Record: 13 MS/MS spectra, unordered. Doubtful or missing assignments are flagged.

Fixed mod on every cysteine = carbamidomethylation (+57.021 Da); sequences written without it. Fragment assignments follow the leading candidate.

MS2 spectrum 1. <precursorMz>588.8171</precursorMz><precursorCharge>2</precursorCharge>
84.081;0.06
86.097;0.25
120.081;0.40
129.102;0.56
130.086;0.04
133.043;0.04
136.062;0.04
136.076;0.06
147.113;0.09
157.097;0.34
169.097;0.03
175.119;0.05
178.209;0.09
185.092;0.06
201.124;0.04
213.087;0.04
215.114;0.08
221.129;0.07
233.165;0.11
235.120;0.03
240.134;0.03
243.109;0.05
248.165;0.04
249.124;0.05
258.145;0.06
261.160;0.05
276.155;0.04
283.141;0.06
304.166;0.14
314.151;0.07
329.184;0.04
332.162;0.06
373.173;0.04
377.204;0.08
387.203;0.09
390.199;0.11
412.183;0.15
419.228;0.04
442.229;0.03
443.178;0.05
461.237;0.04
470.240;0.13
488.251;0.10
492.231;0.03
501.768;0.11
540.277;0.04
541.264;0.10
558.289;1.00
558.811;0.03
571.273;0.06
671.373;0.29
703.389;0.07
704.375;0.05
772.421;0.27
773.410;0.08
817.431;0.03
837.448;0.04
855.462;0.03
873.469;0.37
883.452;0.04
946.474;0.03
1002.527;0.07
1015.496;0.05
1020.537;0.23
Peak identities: 84.08 K-NH3 immonium, 86.10 L/I immonium, 120.08 F immonium, 129.10 y1-H2O, 130.09 y1-NH3, 147.11 y1, 169.10 PA internal, 221.13 FT-CO internal, 249.12 FT internal, 258.15 y2-H2O, 276.16 y2, 283.14 PAN internal, 373.17 y3-NH3, 390.20 y3, 412.18 PANE internal, 461.24 y4, 501.77 y9-H2O(2+), 540.28 y5-H2O, 541.26 y5-NH3, 558.29 y5, 671.37 y6, 772.42 y7, 855.46 y8-H2O, 873.47 y8, 883.45 b8-NH3, 1002.53 y9-H2O, 1020.54 y9
Assignment: [Acetyl]-IFTTLPANEK picked at isotope +1
Assignment confidence: very likely
Residues whose order the peaks leave open: none

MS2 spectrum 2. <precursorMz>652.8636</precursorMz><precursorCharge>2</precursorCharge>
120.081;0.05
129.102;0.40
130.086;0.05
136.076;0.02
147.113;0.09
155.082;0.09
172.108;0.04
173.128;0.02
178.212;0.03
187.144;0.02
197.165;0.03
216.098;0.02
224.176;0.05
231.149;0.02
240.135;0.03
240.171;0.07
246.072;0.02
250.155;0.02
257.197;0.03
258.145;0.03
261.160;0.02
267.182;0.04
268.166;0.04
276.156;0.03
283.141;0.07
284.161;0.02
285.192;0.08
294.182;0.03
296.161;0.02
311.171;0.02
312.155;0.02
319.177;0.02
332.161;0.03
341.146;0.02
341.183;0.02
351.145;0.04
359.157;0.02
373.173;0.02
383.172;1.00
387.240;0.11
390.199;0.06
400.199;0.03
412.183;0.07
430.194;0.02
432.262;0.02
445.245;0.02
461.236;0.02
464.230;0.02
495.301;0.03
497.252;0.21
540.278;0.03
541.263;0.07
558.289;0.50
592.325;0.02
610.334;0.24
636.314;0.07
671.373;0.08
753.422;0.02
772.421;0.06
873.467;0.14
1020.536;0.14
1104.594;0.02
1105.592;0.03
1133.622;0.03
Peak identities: no assignments
Assignment: unknown

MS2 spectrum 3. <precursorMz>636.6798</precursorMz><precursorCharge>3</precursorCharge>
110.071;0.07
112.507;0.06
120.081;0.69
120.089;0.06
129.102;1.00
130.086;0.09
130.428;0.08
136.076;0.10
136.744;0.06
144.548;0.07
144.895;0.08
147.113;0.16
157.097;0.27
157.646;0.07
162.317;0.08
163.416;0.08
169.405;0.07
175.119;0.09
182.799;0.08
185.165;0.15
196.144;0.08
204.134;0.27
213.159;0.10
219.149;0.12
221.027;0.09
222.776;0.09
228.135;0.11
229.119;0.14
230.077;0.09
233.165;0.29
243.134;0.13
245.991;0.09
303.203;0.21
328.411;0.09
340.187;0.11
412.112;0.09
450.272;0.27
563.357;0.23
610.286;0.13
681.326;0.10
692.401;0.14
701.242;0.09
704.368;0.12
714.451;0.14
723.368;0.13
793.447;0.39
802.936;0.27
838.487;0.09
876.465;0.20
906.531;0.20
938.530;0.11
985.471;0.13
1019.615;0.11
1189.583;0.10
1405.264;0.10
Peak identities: 120.08 F immonium, 129.10 y1-H2O, 130.09 y1-NH3, 147.11 y1, 204.13 y2, 303.20 y3, 450.27 y4, 563.36 y5, 692.40 y6, 793.45 y7, 876.47 y15(2+), 906.53 y8, 1019.62 y9
Assignment: [Acetyl]-LFDNNNKLLTEIFVGK picked at isotope +1
Assignment confidence: near certain
Residues whose order the peaks leave open: F2-K7

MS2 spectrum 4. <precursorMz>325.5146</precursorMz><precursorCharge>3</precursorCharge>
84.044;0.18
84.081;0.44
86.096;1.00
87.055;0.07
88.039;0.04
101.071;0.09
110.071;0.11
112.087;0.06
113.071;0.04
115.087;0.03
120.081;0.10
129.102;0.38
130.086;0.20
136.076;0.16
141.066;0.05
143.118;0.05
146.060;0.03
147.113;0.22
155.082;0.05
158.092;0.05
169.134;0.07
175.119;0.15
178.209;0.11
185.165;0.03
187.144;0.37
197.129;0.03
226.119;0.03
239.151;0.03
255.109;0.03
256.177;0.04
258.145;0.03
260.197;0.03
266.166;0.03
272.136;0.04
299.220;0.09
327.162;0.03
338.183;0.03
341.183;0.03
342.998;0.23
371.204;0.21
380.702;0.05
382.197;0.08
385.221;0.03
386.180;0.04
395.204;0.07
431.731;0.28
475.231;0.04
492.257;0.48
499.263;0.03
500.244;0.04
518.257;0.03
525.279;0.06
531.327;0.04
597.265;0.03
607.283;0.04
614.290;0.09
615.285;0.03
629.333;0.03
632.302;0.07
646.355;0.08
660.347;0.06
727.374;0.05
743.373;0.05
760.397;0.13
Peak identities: 84.04 Q-NH3 immonium, 84.08 K-NH3 immonium, 86.10 L/I immonium, 87.06 N immonium, 101.07 Q immonium, 113.07 b2-H2O(2+), 129.10 y1-H2O, 130.09 y1-NH3, 147.11 y1, 226.12 b2-NH3, 258.15 y5-H2O(2+), 260.20 y2, 371.20 b3, 597.27 b6-NH3, 614.29 b6, 615.29 b6+i
Assignment: KNQAN[Deamidated]GTIK
Assignment confidence: very likely
Residues whose order the peaks leave open: K1-Q3, A4-G6

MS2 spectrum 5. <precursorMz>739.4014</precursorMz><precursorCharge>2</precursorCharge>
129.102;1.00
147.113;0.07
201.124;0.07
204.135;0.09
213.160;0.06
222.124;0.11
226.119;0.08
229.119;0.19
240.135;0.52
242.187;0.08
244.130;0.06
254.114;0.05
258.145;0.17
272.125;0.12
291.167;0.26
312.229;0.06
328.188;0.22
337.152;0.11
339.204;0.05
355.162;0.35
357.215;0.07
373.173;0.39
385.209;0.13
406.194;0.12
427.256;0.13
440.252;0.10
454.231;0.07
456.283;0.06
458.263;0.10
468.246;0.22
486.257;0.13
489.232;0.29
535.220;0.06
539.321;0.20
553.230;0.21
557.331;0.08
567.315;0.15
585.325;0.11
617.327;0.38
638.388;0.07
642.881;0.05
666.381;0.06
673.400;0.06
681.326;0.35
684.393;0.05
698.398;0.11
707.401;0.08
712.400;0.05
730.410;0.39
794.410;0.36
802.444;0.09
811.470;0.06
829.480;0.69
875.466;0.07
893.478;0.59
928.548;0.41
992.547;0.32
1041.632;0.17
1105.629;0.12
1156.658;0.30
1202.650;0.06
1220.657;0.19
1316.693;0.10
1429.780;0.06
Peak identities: 129.10 y1-H2O, 147.11 y1, 201.12 DL-CO internal, 204.14 y2, 213.16 LV internal, 229.12 DL internal, 240.14 b2-H2O, 242.19 IK internal, 244.13 KD internal, 258.15 b2, 291.17 y3, 312.23 LVV internal, 328.19 DLV internal, 355.16 b3-H2O, 357.22 KDL internal, 373.17 b3, 406.19 y4, 427.26 DLVV internal, 456.28 KDLV internal, 458.26 a4, 468.25 b4-H2O, 486.26 b4, 489.23 y5-CH4SO, 535.22 y5-H2O, 553.23 y5, 557.33 a5, 567.32 b5-H2O, 585.33 b5, 617.33 y6-CH4SO, 666.38 b6-H2O, 681.33 y6, 684.39 b6, 707.40 precursor-CH4SO(2+), 730.41 y7-CH4SO, 794.41 y7, 829.48 y8-CH4SO, 875.47 y8-H2O, 893.48 y8, 928.55 y9-CH4SO, 992.55 y9, 1041.63 y10-CH4SO, 1105.63 y10, 1156.66 y11-CH4SO, 1202.65 y11-H2O, 1220.66 y11
Assignment: EKDLVVIKM[Oxidation]DSGK
Assignment confidence: near certain
Residues whose order the peaks leave open: E1-K2

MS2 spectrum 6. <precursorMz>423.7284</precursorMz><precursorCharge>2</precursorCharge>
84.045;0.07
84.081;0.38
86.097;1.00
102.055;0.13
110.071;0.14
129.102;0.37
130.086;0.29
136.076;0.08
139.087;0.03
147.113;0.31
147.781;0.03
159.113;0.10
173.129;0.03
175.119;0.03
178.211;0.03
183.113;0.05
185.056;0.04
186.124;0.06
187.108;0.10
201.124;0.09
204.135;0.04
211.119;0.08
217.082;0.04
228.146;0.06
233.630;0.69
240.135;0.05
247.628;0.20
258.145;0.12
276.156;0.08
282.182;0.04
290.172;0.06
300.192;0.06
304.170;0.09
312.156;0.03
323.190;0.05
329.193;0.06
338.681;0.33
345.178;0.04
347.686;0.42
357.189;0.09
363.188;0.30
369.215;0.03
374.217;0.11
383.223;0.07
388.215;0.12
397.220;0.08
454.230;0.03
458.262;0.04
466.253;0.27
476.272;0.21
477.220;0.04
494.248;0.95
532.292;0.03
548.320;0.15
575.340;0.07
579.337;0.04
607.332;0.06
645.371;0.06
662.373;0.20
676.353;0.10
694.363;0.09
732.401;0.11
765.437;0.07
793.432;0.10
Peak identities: 84.05 E-H2O immonium, 84.08 K-NH3 immonium, 86.10 L/I immonium, 102.06 E immonium, 129.10 y1-H2O, 130.09 y1-NH3, 147.11 y1, 338.68 y6(2+), 345.18 y3-H2O, 363.19 y3, 458.26 y4-H2O, 476.27 y4, 676.35 y6
Assignment: [Acetyl]-KEAIESK
Assignment confidence: likely
Also possible: [Acetyl]-KEAISEK - long shot
The order of two neighbouring residues is in doubt.

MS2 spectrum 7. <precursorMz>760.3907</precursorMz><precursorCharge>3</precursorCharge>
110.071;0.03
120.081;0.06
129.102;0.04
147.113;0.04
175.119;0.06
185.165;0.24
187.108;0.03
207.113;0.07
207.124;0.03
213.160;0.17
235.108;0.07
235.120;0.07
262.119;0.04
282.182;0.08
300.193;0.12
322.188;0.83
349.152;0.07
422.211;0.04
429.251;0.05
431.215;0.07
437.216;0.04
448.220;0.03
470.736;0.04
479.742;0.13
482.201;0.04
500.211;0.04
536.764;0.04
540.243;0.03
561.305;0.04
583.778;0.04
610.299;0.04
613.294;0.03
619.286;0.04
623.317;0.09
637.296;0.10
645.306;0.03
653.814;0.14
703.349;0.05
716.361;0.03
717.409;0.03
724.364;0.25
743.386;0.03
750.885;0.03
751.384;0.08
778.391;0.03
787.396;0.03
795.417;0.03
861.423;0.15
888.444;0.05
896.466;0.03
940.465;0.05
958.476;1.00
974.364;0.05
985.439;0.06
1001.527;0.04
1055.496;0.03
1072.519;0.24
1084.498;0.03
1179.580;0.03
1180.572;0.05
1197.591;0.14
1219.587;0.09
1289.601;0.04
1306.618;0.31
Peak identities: 110.07 H immonium, 120.08 F immonium, 175.12 y1, 185.17 IV-CO internal, 187.11 VS internal, 207.11 SF-CO internal, 207.12 PH-CO internal, 213.16 IV internal, 235.11 SF internal, 235.12 PH internal, 262.12 FN internal, 282.18 IVS-H2O internal, 300.19 IVS internal, 322.19 y2, 349.15 SFN internal, 422.21 y7-H2O(2+), 431.22 y7(2+), 437.22 y3, 448.22 VSFN internal, 470.74 y8-H2O(2+), 479.74 y8(2+), 536.76 y9(2+), 610.30 y10(2+), 623.32 y5, 637.30 PHTSVD internal, 645.31 y11-NH3(2+), 653.81 y11(2+), 703.35 y12(2+), 724.36 y6, 750.89 y13-H2O(2+), 751.38 y13-NH3(2+), 861.42 y7, 940.47 y8-H2O, 958.48 y8, 1055.50 y9-NH3, 1072.52 y9, 1219.59 y10, 1289.60 y11-NH3, 1306.62 y11
Assignment: [Acetyl]-DIGYIRIVSFNPHTSVDFR picked at isotope +1
Assignment confidence: near certain
Residues whose order the peaks leave open: D1-I7, S15-V16

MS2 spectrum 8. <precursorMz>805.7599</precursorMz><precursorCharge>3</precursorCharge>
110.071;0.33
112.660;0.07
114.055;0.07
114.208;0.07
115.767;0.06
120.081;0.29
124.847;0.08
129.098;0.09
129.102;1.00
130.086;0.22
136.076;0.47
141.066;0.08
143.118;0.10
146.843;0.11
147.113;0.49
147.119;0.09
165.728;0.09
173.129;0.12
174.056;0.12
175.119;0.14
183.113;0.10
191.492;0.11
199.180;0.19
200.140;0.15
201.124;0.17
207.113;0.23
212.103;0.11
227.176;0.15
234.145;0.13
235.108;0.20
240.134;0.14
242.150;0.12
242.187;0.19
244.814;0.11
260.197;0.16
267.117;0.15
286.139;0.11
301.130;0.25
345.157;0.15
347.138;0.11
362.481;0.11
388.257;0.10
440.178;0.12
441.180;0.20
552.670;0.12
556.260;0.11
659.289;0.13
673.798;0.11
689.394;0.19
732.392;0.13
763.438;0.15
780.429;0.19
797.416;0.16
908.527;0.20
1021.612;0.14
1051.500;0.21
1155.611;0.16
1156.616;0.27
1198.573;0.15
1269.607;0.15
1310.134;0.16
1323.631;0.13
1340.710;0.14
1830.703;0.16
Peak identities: no assignments
Assignment: unassigned

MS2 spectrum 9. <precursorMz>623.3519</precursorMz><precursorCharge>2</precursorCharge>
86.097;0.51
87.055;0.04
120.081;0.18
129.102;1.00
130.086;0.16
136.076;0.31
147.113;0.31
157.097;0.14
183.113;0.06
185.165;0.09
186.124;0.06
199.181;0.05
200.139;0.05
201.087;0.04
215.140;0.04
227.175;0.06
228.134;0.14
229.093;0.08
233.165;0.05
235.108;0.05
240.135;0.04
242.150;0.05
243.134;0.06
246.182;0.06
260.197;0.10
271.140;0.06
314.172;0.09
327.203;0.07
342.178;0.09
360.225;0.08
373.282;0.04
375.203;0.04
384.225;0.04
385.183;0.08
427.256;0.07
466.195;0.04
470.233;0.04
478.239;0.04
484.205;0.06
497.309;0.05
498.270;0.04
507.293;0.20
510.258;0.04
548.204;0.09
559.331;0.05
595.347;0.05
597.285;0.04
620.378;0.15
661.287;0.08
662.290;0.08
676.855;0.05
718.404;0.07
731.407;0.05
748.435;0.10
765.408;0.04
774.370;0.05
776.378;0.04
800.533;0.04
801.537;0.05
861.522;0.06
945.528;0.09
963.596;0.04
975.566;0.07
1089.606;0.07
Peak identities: 86.10 L/I immonium, 87.06 N immonium, 120.08 F immonium, 129.10 y1-H2O, 130.09 y1-NH3, 147.11 y1, 242.15 a2, 246.18 y2, 342.18 NNL internal, 360.23 y3, 375.20 IFN internal, 470.23 NNLQ internal, 507.29 y4, 620.38 y5, 731.41 y6-NH3, 748.44 y6, 861.52 y7, 975.57 y8, 1089.61 y9
Assignment: [Acetyl]-LNNLQIFNVK picked at isotope +1
Assignment confidence: toss-up
Also possible: [Acetyl]-LN[Deamidated]NLQIFNVK - toss-up
Deamidation and a 13C precursor both add about 1 Da.

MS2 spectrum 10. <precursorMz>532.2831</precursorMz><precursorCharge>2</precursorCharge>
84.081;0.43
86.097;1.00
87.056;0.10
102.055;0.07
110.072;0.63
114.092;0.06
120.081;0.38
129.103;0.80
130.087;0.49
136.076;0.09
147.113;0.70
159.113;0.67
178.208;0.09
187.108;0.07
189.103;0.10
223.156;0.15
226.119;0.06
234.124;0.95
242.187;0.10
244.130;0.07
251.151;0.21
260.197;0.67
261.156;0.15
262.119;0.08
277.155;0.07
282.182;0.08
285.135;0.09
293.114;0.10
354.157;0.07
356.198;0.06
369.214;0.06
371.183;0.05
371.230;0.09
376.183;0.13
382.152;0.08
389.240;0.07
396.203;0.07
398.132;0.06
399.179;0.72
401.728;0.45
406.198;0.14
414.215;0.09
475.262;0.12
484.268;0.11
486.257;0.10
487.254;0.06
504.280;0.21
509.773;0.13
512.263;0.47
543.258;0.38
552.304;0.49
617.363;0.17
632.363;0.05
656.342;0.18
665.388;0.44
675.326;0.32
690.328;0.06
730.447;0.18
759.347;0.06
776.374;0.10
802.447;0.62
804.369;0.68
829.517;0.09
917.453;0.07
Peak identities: 84.08 K-NH3 immonium, 86.10 L/I immonium, 87.06 N immonium, 102.06 E immonium, 129.10 y1-H2O, 130.09 y1-NH3, 136.08 Y immonium, 147.11 y1, 242.19 y2-H2O, 260.20 y2, 277.16 LY internal, 285.14 b2, 293.11 YE internal, 371.18 a3, 371.23 y3-H2O, 382.15 b3-NH3, 389.24 y3, 399.18 b3, 406.20 LYE internal, 484.27 a4, 512.26 b4, 552.30 y4, 665.39 y5, 675.33 b5, 776.37 a6, 804.37 b6, 917.45 b7
Assignment: [Acetyl]-LENLYELK
Assignment confidence: very likely
Residues whose order the peaks leave open: L1-E2

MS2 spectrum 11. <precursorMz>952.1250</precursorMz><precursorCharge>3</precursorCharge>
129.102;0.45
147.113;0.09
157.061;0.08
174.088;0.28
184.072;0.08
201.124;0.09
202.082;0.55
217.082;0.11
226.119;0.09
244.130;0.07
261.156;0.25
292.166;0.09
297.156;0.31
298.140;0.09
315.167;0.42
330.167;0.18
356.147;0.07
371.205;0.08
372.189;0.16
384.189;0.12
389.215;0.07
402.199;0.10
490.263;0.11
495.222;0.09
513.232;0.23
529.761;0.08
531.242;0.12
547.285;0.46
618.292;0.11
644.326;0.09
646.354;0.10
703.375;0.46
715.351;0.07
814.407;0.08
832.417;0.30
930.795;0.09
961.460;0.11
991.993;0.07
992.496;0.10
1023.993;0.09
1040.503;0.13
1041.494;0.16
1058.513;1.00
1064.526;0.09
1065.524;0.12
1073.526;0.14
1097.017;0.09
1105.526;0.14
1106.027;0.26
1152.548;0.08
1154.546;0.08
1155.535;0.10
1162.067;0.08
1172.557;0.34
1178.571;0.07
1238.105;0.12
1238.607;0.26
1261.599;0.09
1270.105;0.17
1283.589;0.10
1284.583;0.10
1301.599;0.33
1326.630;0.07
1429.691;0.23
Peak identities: 129.10 y1-H2O, 147.11 y1, 174.09 a2, 184.07 b2-H2O, 201.12 SL internal, 202.08 b2, 217.08 SE internal, 244.13 y2-NH3, 261.16 y2, 292.17 YK internal, 297.16 b3-H2O, 298.14 b3-NH3, 315.17 b3, 330.17 LSE internal, 356.15 PEE internal, 371.21 y3-H2O, 372.19 y3-NH3, 384.19 b4-H2O, 389.22 y3, 402.20 b4, 490.26 y4, 513.23 b5-H2O, 529.76 y10(2+), 531.24 b5, 547.29 y5, 644.33 b6, 646.35 y6, 703.38 y7, 715.35 y13(2+), 814.41 y8-H2O, 832.42 y8, 961.46 y9, 991.99 y18-CH4SO(2+), 992.50 y18-CH4SO(2+)+i, 1023.99 y18(2+), 1040.50 y10-H2O, 1041.49 y10-NH3, 1058.51 y10, 1064.53 b9, 1065.52 b9+i, 1073.53 y19-CH4SO(2+), 1097.02 y19-NH3(2+), 1105.53 y19(2+), 1106.03 y19(2+)+i, 1154.55 y11-H2O, 1155.54 y11-NH3, 1162.07 y20(2+), 1172.56 y11, 1178.57 b10, 1238.11 y22-CH4SO(2+), 1238.61 y22-CH4SO(2+)+i, 1261.60 y22-NH3(2+), 1270.11 y22(2+), 1283.59 y12-H2O, 1284.58 y12-NH3, 1301.60 y12, 1429.69 y13
Assignment: NSLSEIYKENM[Oxidation]VKENPEEGVGTQNK picked at isotope +1
Assignment confidence: near certain
Residues whose order the peaks leave open: N1-S2, K8-E9, M11-V12

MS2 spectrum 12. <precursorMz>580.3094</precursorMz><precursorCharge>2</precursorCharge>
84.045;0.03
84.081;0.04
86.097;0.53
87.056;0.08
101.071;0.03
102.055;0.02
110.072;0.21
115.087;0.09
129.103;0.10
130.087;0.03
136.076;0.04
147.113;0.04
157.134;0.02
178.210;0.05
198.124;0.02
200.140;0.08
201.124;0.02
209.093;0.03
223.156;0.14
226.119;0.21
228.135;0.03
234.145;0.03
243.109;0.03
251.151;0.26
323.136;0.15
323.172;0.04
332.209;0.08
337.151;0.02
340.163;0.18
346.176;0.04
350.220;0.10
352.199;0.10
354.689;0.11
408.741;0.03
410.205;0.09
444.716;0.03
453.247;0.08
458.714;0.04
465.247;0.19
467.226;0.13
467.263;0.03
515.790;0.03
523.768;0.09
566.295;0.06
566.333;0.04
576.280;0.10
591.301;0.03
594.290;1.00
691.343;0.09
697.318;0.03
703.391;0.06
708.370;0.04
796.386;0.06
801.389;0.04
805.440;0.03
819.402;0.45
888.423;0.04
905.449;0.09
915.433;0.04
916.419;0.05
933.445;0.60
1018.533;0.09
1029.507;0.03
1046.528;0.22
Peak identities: no assignments
Assignment: no reliable match

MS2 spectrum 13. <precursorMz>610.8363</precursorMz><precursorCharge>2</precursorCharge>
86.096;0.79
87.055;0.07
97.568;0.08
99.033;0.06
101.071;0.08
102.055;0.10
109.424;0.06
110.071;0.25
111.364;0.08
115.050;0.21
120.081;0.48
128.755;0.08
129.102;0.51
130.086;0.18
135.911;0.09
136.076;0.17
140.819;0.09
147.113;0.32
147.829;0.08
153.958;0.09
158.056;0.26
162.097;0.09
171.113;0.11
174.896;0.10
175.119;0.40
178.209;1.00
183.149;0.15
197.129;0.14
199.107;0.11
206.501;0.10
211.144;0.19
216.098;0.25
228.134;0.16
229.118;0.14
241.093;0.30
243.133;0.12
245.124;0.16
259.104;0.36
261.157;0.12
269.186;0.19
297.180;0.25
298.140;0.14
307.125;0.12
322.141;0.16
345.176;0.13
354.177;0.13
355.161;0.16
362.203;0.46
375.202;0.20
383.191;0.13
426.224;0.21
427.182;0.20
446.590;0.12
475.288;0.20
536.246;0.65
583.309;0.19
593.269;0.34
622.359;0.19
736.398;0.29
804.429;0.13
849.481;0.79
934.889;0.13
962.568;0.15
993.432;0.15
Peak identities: 86.10 L/I immonium, 87.06 N immonium, 120.08 F immonium, 129.10 y1-H2O, 130.09 y1-NH3, 147.11 y1, 261.16 y2, 345.18 y3-NH3, 362.20 y3, 375.20 INF internal, 475.29 y4, 622.36 y5, 736.40 y6, 849.48 y7, 962.57 y8
Assignment: [Acetyl]-N[Deamidated]TIINFITNK
Assignment confidence: very likely
Residues whose order the peaks leave open: N1-T2

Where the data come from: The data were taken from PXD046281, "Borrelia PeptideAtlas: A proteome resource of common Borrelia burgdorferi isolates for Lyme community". The sample under study is from Borreliella burgdorferi.